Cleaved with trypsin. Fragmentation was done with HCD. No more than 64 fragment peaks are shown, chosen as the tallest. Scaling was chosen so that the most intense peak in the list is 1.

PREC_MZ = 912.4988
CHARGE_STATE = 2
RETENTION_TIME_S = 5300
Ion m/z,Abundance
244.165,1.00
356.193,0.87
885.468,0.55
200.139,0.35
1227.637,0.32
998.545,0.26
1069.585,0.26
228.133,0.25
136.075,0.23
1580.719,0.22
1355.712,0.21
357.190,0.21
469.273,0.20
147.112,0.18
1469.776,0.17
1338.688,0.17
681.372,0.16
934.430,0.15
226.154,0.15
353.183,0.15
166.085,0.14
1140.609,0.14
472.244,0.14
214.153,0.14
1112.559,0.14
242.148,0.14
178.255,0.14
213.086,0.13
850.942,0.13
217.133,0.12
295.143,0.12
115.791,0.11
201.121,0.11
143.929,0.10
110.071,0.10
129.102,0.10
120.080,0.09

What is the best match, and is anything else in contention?
  NIQIQSAAIGADAIVDPK 99%

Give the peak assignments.
y2 = 244.17, b3 = 356.19, y9 = 885.47, a2 = 200.14, y13 = 1227.64, y10 = 998.55, y11 = 1069.59, b2 = 228.13, y14 = 1355.71, b4 = 469.27, y1 = 147.11, y14-NH3 = 1338.69, y2-H2O = 226.15, y12 = 1140.61, internal IQ-CO = 214.15, internal IQ = 242.15, internal DP = 213.09, y1-H2O = 129.10